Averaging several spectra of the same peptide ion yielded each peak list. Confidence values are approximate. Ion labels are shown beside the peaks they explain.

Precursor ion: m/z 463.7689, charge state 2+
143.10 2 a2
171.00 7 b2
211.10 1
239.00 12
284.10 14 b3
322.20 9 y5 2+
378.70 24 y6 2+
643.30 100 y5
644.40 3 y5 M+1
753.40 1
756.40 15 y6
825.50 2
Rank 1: AVIPIEER (90%)
Elemental formula: C41H71N11O13

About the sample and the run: This sample is of Schizosaccharomyces pombe origin. Spectra were acquired by CID fragmentation. Expect fragment mass errors of up to 0.5 m/z.